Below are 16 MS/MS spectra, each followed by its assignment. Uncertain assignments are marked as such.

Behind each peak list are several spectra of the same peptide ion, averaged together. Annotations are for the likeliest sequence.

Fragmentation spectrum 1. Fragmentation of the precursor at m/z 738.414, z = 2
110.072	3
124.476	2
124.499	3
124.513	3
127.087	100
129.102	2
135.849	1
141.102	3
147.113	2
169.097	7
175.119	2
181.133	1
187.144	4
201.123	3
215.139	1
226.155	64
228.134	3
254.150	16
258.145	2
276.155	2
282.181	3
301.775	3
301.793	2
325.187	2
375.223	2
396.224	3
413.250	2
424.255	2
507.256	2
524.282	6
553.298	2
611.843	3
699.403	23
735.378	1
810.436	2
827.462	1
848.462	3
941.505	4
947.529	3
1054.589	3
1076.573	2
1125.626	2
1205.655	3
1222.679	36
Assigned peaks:
147.113  y1+
276.155  y2+
375.223  y3+
699.403  y7+
827.462  y8+
941.505  y9+
1054.589  y10+
1125.626  y11+
1222.679  y12+
611.843  y12++
254.150  b2+
129.102  y1-H2O+
258.145  y2-H2O+
810.436  y8-NH3+
1205.655  y12-NH3+
127.087  a1+
226.155  a2+
141.102  int. PA-CO
169.097  int. PA
228.134  int. LN
282.181  int. PAL
325.187  int. PGGI
396.224  int. PALN
424.255  int. PGGIV
524.282  int. PALNQ
553.298  int. PGGIVE
Sequence: (cam)-PVPALNQPGGIVEK
Match confidence: 99%
Chemical formula: C66H110N18O20
Bonds covered: 9 of 13
Protein: Large ribosomal subunit protein uL24 (rplX, P60624)
Species: Escherichia coli

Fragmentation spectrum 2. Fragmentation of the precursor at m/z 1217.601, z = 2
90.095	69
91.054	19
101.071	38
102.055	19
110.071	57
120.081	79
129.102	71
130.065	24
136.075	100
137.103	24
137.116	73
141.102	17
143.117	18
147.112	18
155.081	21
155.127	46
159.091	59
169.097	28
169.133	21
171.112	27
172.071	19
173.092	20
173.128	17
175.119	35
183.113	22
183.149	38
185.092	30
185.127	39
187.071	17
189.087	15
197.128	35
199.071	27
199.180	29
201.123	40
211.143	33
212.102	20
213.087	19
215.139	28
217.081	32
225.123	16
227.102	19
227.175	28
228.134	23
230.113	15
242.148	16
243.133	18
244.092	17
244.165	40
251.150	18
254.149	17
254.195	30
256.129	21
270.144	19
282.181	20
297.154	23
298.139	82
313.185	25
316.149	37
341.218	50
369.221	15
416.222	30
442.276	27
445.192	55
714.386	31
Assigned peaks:
155.127  y1+
254.195  y2+
369.221  y3+
217.081  b2+
316.149  b3+
445.192  b4+
137.116  y1-H2O+
199.071  b2-H2O+
298.139  b3-H2O+
189.087  a2+
101.071  imm Q
102.055  imm E
159.091  imm W
Sequence: DTVEIQGEVDK(+8)DWNSVEIDVK(+8)
Match confidence: 90%
Chemical formula: C92[13C]12H164N22[15N]4O40
Bonds covered: 6 of 20
Protein: Protein YgiW (ygiW, P0ADU5)
Species: Escherichia coli

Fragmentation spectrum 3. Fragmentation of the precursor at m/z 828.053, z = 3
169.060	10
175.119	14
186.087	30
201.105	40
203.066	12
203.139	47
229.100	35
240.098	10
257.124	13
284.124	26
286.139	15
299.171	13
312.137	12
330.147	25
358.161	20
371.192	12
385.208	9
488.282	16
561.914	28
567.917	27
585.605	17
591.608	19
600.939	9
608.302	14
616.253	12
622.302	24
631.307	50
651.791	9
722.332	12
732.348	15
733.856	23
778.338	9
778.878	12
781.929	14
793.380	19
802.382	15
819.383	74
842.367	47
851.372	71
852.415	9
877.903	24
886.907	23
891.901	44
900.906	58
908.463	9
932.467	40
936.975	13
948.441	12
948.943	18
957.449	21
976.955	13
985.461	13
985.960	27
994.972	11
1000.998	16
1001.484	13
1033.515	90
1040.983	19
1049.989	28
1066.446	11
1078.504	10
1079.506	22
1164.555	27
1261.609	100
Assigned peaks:
175.119  y1+
488.282  y4+
732.348  y6+
819.383  y7+
932.467  y8+
1033.515  y9+
1164.555  y10+
1261.609  y11+
631.307  y11++
622.302  y11-H2O++
948.943  b17-H3PO4++
312.137  int. PMT-H2O
330.147  int. PMT
358.161  int. DEI
Sequence: NQWAALRDS(ph)VPMTLSEDEIAR
Match confidence: 90%
Chemical formula: C102H165N30O38PS
Bonds covered: 8 of 20
Protein: Pantothenate kinase (coaA, P0A6I3)
Species: Escherichia coli

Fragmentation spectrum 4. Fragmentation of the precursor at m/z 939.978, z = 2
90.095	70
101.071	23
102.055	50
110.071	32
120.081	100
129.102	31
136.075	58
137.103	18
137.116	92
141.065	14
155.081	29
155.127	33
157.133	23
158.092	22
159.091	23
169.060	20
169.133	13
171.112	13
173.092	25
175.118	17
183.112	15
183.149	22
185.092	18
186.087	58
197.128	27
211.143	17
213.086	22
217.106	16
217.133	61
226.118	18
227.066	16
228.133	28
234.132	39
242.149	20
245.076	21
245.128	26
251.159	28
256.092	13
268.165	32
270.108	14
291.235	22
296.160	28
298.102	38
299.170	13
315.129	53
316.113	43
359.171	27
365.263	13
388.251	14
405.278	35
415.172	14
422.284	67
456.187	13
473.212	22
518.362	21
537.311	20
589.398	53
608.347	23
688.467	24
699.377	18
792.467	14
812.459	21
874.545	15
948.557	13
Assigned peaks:
186.087  b2+
315.129  b3+
169.060  b2-NH3+
298.102  b3-NH3+
158.092  a2+
102.055  imm E
120.081  imm F
136.075  imm Y
Sequence: NAEFLQ(deam)AYGVAIADGPLK(deam)
Match confidence: 55%

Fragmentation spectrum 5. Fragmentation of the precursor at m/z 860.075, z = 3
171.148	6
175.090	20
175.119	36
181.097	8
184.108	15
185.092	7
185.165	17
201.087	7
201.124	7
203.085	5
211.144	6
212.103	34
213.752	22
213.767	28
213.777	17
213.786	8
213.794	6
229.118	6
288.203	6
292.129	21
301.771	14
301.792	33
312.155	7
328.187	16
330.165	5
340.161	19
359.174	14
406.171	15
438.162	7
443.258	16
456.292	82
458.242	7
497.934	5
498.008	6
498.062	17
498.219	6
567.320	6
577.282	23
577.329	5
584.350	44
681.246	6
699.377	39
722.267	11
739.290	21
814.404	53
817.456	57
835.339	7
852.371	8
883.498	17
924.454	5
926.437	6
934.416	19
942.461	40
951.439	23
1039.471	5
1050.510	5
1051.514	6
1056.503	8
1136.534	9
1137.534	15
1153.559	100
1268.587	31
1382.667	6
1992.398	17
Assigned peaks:
175.119  y1+
288.203  y2+
456.292  y4+
584.350  y5+
699.377  y6+
814.404  y7+
942.461  y8+
1056.503  y9+
1153.559  y10+
577.282  y10++
1268.587  y11+
203.085  b2+
739.290  b6+
567.320  y5-NH3+
924.454  y8-H2O+
1039.471  y9-NH3+
1136.534  y10-NH3+
722.267  b6-NH3+
175.090  a2+
184.108  int. PN-CO
201.124  int. ID-CO
212.103  int. PN
229.118  int. ID
292.129  int. YQ
328.187  int. VID
340.161  int. PNQ
406.171  int. YQN
Sequence: MAMYQNM(ox)LVVIDPNQDDQPALR
Match confidence: 95%
Chemical formula: C109H176N30O36S3
Bonds covered: 12 of 21
Protein: Universal stress protein E (uspE, P0AAC0)
Species: Escherichia coli

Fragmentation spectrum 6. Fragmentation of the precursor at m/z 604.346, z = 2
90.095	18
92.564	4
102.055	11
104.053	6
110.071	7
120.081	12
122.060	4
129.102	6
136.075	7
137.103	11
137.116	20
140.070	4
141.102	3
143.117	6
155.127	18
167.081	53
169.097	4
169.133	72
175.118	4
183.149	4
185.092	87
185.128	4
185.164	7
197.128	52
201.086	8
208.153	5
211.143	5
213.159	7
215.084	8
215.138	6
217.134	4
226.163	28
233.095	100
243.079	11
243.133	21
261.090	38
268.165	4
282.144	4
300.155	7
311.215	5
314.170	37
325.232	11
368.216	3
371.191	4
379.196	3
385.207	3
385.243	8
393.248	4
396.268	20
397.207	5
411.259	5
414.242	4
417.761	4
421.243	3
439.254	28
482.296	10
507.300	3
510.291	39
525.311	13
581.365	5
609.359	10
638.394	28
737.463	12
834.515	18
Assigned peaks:
155.127  y1+
226.163  y2+
325.232  y3+
396.268  y4+
525.311  y5+
638.394  y6+
737.463  y7+
834.515  y8+
417.761  y8++
261.090  b2+
137.116  y1-H2O+
208.153  y2-H2O+
507.300  y5-H2O+
243.079  b2-H2O+
102.055  a1+
233.095  a2+
282.144  int. EAV-H2O
300.155  int. EAV
314.170  int. LEA
371.191  int. EAVA
439.254  int. PVLE
510.291  int. PVLEA
609.359  int. PVLEAV
104.053  imm M
Sequence: EMLPVLEAVAK(+8)
Match confidence: 99%
Chemical formula: C48[13C]6H94N10[15N]2O16S
Bonds covered: 9 of 10
Protein: Chaperonin GroEL (groEL, P0A6F5)
Species: Escherichia coli

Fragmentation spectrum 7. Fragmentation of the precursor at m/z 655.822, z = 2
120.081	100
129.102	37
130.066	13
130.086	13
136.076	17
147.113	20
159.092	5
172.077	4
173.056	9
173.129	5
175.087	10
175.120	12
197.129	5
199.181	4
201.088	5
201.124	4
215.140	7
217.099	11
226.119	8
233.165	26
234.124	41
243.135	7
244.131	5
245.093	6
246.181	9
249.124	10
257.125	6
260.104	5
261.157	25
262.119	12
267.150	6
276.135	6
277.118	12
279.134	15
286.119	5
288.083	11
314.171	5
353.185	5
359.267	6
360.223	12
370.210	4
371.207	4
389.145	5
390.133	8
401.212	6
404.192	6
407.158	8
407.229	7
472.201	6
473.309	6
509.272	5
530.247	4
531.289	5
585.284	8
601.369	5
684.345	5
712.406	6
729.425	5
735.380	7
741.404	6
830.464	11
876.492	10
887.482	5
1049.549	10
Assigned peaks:
147.113  y1+
261.157  y2+
360.223  y3+
473.309  y4+
601.369  y5+
729.425  y6+
876.492  y7+
173.056  b2+
288.083  b3+
129.102  y1-H2O+
130.086  y1-NH3+
244.131  y2-NH3+
712.406  y6-NH3+
370.210  int. QQI
404.192  int. FQQ
120.081  imm F
Sequence: GN(deam)DFFQQIVNK
Match confidence: 99%
Chemical formula: C59H87N15O19
Bonds covered: 9 of 10
Protein: Fumarate hydratase class I, anaerobic (fumB, P14407)
Species: Escherichia coli

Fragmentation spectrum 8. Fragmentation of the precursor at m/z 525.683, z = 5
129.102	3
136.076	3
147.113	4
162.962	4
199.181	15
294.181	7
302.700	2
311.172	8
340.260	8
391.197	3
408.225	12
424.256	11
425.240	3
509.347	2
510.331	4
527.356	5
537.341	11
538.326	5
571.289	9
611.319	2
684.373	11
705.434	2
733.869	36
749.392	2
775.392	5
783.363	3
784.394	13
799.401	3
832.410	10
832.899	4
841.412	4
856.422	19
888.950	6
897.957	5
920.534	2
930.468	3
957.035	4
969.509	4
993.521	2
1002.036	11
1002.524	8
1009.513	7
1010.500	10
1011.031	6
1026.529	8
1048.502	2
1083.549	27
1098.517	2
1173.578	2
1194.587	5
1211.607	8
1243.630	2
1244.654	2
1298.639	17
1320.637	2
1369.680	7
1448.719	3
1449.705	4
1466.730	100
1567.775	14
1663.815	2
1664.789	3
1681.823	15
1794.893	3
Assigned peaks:
147.113  y1+
294.181  y2+
408.225  y3+
571.289  y4+
684.373  y5+
799.401  y6+
856.422  y7+
969.509  y8+
1026.529  y9+
1083.549  y10+
1211.607  y11+
1298.639  y12+
1369.680  y13+
1466.730  y14+
733.869  y14++
1567.775  y15+
784.394  y15++
1681.823  y16+
841.412  y16++
1794.893  y17+
897.957  y17++
129.102  y1-H2O+
391.197  y3-NH3+
1194.587  y11-NH3+
1448.719  y14-H2O+
1449.705  y14-NH3+
775.392  y15-H2O++
1663.815  y16-H2O+
1664.789  y16-NH3+
832.410  y16-H2O++
832.899  y16-NH3++
888.950  y17-H2O++
1002.036  y19-H2O++
1002.524  y19-NH3++
340.260  int. ILI
136.076  imm Y
Sequence: M(ox)KTARILINTPASQGGIGDLYNFK
Match confidence: 99%
Chemical formula: C116H190N32O35S
Bonds covered: 17 of 23
Protein: Bifunctional aldehyde-alcohol dehydrogenase AdhE (adhE, P0A9Q7)
Species: Escherichia coli

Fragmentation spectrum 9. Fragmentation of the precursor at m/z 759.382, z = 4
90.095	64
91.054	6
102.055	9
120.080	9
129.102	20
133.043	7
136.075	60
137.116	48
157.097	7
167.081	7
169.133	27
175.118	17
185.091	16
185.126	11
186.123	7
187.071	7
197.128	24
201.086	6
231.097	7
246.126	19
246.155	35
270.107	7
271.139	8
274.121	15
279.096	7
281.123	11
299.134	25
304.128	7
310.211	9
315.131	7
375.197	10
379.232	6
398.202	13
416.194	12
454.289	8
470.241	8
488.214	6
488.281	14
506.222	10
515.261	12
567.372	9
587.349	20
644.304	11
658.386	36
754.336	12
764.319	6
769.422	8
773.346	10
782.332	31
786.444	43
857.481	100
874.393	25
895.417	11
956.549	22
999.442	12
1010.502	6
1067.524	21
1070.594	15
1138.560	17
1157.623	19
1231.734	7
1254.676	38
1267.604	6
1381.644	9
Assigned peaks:
175.118  y1+
246.155  y2+
375.197  y3+
488.281  y4+
587.349  y5+
658.386  y6+
786.444  y7+
857.481  y8+
956.549  y9+
1070.594  y10+
1157.623  y11+
1254.676  y12+
769.422  y7-NH3+
157.097  int. PS-CO
167.081  int. PS-H2O
185.091  int. PS
201.086  int. EA
271.139  int. AQA
279.096  int. YD
281.123  int. PSN-H2O
299.134  int. PSN
398.202  int. PSNV
102.055  imm E
120.080  imm F
136.075  imm Y
Sequence: GR(+10)ASYTMEFLK(+8)YDEAPSNVAQAVIEAR
Match confidence: 90%
Chemical formula: C120[13C]12H206N30[15N]6O43S
Bonds covered: 12 of 26
Protein: Elongation factor G (fusA, P0A6M8)
Species: Escherichia coli

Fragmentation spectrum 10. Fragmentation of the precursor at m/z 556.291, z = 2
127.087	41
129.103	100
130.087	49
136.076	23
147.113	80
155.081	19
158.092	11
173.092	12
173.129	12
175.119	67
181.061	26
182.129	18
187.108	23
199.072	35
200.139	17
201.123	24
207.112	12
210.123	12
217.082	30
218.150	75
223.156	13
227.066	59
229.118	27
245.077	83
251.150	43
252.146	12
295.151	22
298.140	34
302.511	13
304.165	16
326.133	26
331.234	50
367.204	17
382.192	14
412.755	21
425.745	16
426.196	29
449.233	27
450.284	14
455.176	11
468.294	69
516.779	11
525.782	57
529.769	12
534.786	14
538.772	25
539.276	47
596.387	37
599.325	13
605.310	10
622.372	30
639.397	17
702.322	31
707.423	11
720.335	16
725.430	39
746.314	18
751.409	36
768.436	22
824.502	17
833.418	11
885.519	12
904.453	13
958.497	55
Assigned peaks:
147.113  y1+
218.150  y2+
331.234  y3+
468.294  y4+
639.397  y5+
768.436  y6+
245.077  b2+
129.103  y1-H2O+
130.087  y1-NH3+
200.139  y2-H2O+
201.123  y2-NH3+
450.284  y4-H2O+
622.372  y5-NH3+
751.409  y6-NH3+
425.745  y7-NH3++
227.066  b2-H2O+
326.133  b3-H2O+
455.176  b4-H2O+
217.082  a2+
Sequence: EDVEK(carb)HLAK
Match confidence: 90%
Competing matches: (carb)-EDVEKHLAK (prob. 5%)
Localization is not certain.
Chemical formula: C47H78N14O17
Bonds covered: 7 of 8
Protein: Dihydrolipoyllysine-residue succinyltransferase component of 2-oxoglutarate dehydrogenase complex (sucB, P0AFG6)
Species: Escherichia coli

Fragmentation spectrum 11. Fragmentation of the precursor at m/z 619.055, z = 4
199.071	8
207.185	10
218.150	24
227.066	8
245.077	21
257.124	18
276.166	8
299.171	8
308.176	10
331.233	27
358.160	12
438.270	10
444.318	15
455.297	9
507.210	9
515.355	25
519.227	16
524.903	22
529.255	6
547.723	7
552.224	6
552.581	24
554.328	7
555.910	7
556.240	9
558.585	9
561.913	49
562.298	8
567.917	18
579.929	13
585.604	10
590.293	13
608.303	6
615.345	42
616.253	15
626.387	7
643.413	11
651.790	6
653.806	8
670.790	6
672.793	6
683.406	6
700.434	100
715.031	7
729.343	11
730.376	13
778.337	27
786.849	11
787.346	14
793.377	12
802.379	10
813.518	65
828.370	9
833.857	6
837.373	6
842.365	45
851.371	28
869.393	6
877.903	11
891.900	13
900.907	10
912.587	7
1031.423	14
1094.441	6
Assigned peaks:
218.150  y2+
331.233  y3+
444.318  y4+
515.355  y5+
643.413  y6+
700.434  y7+
813.518  y8+
912.587  y9+
245.077  b2+
358.160  b3+
626.387  y6-NH3+
683.406  y7-NH3+
227.066  b2-H2O+
257.124  int. GQA
299.171  int. LGQ
552.224  int. KT(ph)NQ
Sequence: EDLLH(ph)GGAHKT(ph)NQVLGQALLAK
Match confidence: 90%
Chemical formula: C101H171N31O37P2
Bonds covered: 10 of 21
Protein: Tryptophan synthase beta chain (trpB, P0A879)
Species: Escherichia coli

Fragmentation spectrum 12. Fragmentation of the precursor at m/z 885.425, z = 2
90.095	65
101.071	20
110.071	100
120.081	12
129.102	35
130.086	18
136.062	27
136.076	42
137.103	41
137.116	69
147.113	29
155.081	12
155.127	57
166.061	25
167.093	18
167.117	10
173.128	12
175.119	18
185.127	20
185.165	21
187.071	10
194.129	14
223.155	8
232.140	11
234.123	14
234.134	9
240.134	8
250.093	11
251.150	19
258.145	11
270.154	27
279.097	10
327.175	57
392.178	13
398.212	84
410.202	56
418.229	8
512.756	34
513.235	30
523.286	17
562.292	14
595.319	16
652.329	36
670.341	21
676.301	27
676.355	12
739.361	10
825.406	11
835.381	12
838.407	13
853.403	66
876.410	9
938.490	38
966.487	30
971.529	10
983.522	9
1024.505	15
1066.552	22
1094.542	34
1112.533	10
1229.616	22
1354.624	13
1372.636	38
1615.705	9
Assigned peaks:
155.127  y1+
270.154  y2+
327.175  y3+
398.212  y4+
513.235  y5+
676.301  y6+
410.202  b3+
523.286  b4+
652.329  b5+
739.361  b6+
853.403  b7+
966.487  b8+
1094.542  b9+
1372.636  b11+
137.116  y1-H2O+
1354.624  b11-H2O+
825.406  a7+
938.490  a8+
1066.552  a9+
876.410  p-H2O++
187.071  int. DA
279.097  int. YD
101.071  imm Q
136.076  imm Y
Sequence: R(+10)QDIESNLQYDAGDK(+8)
Match confidence: 99%
Chemical formula: C60[13C]12H114N16[15N]6O29
Bonds covered: 12 of 14
Protein: Glutamine--fructose-6-phosphate aminotransferase [isomerizing] (glmS, P17169)
Species: Escherichia coli

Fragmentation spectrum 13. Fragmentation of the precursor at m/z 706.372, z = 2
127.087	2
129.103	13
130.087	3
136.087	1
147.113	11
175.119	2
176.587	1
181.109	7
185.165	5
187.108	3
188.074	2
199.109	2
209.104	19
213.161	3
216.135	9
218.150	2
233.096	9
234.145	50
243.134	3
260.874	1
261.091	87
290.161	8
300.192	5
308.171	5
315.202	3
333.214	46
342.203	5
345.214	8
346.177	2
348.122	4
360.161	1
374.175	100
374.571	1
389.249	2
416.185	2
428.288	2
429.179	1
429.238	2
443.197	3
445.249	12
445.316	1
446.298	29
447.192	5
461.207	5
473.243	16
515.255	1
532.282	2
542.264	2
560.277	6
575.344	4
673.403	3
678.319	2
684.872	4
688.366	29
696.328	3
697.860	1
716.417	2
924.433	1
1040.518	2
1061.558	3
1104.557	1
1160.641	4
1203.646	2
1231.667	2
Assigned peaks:
147.113  y1+
218.150  y2+
389.249  y3+
716.417  y6+
1104.557  y10+
1203.646  y11+
209.104  b2+
308.171  b3+
696.328  b7+
924.433  b9+
129.103  y1-H2O+
130.087  y1-NH3+
429.238  y8-NH3++
290.161  b3-H2O+
678.319  b7-H2O+
181.109  a2+
697.860  p-NH3++
Sequence: HAVTEASPMVK(carb)AK
Match confidence: 90%
Chemical formula: C60H102N18O19S
Bonds covered: 7 of 12
Protein: Small ribosomal subunit protein bS6 (rpsF, P02358)
Species: Escherichia coli

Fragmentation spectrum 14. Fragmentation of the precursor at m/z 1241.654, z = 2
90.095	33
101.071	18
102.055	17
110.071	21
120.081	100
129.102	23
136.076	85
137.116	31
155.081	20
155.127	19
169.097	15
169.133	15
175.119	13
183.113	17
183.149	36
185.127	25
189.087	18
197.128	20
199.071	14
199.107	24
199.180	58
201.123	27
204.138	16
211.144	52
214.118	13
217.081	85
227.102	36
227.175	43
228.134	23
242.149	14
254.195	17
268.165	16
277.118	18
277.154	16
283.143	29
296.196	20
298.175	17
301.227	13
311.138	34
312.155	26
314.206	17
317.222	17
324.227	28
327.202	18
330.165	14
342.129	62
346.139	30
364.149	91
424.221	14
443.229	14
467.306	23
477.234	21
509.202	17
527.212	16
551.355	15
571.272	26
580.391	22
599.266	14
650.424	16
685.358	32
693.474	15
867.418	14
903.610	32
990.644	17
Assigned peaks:
227.175  b2+
314.206  b3+
296.196  b3-H2O+
199.180  a2+
102.055  imm E
120.081  imm F
136.076  imm Y
Sequence: LISEFYPEDSGLF(deam)SPLLLNVVK(deam)
Match confidence: 60%

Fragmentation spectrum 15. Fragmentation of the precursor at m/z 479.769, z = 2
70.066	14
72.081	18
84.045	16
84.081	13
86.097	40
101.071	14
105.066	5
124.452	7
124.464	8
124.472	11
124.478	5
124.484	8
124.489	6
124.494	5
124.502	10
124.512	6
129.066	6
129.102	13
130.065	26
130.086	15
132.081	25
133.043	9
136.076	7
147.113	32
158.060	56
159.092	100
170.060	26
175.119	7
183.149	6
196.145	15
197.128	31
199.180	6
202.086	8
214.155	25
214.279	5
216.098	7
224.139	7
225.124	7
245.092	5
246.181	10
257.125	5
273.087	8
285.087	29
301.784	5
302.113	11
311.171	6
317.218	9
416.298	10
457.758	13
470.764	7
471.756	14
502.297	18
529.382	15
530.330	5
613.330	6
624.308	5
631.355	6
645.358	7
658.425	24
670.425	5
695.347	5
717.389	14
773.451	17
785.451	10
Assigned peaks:
147.113  y1+
246.181  y2+
317.218  y3+
502.297  y5+
717.389  y7+
129.102  y1-H2O+
130.086  y1-NH3+
613.330  y6-NH3+
224.139  b2-H2O+
225.124  b2-NH3+
311.171  b3-H2O+
624.308  b6-H2O+
695.347  b7-H2O+
101.071  a1+
214.155  a2+
470.764  p-H2O++
257.125  int. GQA
72.081  imm V
84.045  imm Q-NH3
84.081  imm K-NH3
86.097  imm L/I
Sequence: QLSQGQAVK
Match confidence: 99%
Chemical formula: C40H71N13O14
Bonds covered: 5 of 8
Protein: Lactose operon repressor (lacI, P03023)
Species: Escherichia coli

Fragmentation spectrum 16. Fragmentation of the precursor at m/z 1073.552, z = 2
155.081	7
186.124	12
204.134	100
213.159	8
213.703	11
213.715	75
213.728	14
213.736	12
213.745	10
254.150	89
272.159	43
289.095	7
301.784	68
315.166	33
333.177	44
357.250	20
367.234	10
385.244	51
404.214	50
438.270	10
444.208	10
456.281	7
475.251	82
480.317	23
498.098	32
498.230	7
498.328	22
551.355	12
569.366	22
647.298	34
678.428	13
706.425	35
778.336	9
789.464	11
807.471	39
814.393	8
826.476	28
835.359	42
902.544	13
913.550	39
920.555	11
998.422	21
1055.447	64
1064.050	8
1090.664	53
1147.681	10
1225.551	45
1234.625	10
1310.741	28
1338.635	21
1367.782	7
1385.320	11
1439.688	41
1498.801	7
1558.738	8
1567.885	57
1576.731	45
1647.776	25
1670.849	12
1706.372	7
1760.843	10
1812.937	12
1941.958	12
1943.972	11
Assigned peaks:
204.134  y2+
333.177  y3+
404.214  y4+
475.251  y5+
647.298  y7+
778.336  y8+
835.359  y9+
998.422  y10+
1055.447  y11+
272.159  b3+
385.244  b4+
498.328  b5+
569.366  b6+
706.425  b7+
807.471  b8+
920.555  b9+
186.124  y2-H2O+
315.166  y3-H2O+
155.081  b2-H2O+
254.150  b3-H2O+
367.234  b4-H2O+
480.317  b5-H2O+
551.355  b6-H2O+
789.464  b8-H2O+
902.544  b9-H2O+
357.250  a4+
678.428  a7+
213.159  int. VI
Sequence: ATVILAHTIK(carb)GYGMGDAAEGK
Match confidence: 99%
Chemical formula: C93H152N26O30S
Bonds covered: 16 of 20
Protein: Pyruvate dehydrogenase E1 component (aceE, P0AFG8)
Species: Escherichia coli

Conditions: Sample from Escherichia coli. Spectra were acquired by HCD fragmentation.